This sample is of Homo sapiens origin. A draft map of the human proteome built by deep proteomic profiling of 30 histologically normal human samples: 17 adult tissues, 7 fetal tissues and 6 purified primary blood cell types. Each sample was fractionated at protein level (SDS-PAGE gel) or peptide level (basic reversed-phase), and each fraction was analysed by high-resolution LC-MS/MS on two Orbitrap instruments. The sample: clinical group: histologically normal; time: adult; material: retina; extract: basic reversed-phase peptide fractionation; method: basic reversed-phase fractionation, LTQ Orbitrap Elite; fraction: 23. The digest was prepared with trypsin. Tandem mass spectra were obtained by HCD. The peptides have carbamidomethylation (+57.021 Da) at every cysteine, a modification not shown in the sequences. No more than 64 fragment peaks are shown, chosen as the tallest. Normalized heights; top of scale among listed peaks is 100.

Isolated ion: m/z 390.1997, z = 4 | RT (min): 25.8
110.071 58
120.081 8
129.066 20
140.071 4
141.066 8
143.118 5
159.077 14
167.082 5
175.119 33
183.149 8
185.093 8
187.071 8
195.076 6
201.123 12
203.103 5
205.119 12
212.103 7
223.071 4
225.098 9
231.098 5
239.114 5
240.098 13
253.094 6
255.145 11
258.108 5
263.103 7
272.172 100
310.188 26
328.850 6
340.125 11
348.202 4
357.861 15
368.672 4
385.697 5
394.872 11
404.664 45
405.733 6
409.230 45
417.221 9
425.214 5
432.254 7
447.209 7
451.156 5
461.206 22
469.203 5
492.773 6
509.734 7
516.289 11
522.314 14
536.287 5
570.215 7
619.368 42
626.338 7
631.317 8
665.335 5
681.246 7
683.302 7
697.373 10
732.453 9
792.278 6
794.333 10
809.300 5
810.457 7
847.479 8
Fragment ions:
ion	m/z
imm. H	110.071
y1	175.119
int TE-CO	203.103
y3 2+	205.119
int SH	225.098
int TE	231.098
b2-H2O	239.114
b2-NH3	240.098
int HD	253.094
y2-NH3	255.145
y2	272.172
y5 2+	310.188
y8 3+	328.850
int SHD	340.125
int PLH	348.202
y9 3+	357.861
precursor-H2O 4+	385.697
b7-H2O 2+	404.664
y3	409.230
b8-H2O 2+	461.206
b4-H2O	469.203
y8 2+	492.773
b9-H2O 2+	509.734
y4	522.314
y9 2+	536.287
y5	619.368
y6	732.453
b7-NH3	809.300
y7	847.479
ID: QQTESHDLPLHPR
Confidence in the match: confident
Error: +0.1 ppm
Backbone bonds with an ion: 9 of 12
Protein match: Retinal-specific phospholipid-transporting ATPase ABCA4 (ABCA4, P78363)
Position in protein: 2251-2263
Species: Homo sapiens
Precursor neutral mass: 1556.770 Da
Order not fixed by the main ion series: Q1-E4